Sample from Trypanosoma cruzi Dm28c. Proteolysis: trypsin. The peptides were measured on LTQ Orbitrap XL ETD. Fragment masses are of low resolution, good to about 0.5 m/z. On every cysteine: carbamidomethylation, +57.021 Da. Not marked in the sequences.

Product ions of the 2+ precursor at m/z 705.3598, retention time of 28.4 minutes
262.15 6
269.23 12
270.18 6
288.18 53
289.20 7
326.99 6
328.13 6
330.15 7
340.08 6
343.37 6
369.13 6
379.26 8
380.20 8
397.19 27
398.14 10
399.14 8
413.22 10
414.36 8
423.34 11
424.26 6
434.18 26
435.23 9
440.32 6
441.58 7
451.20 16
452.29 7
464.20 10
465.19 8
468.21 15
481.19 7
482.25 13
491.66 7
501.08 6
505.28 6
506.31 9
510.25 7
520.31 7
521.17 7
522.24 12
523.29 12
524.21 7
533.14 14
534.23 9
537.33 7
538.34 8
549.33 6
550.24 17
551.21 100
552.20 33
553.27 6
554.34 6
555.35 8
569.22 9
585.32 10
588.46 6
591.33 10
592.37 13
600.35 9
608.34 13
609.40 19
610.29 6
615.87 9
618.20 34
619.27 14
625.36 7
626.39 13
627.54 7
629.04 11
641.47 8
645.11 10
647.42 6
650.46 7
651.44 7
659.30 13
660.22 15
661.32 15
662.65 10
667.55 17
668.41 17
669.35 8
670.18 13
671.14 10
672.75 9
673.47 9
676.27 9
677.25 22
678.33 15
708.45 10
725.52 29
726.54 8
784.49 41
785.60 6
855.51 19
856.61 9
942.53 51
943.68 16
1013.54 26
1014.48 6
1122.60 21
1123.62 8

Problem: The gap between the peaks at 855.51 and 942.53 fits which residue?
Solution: Gap 87.02: serine (S), residue mass 87.03.

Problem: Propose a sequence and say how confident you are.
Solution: PGNQASAVPQGDIR 99%

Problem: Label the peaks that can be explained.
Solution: 288.18 (y2); 942.53 (y9); 784.49 (y7); 725.52 (b8); 397.19 (b4); 1013.54 (y10); 1122.60 (b12); 855.51 (y8); 943.68 (y9 iso1); 451.20 (b5-NH3); 468.21 (b5); 626.39 (b7); 608.34 (b7-H2O); 269.23 (b3); 398.14 (b4 iso1); 856.61 (y8 iso1); 726.54 (b8 iso1); 379.26 (b4-H2O); 538.34 (b6-NH3); 555.35 (b6); 627.54 (b7 iso1); 537.33 (b6-H2O); 369.13 (a4); 440.32 (a5); 785.60 (y7 iso1); 1014.48 (y10 iso1); 588.46 (y5)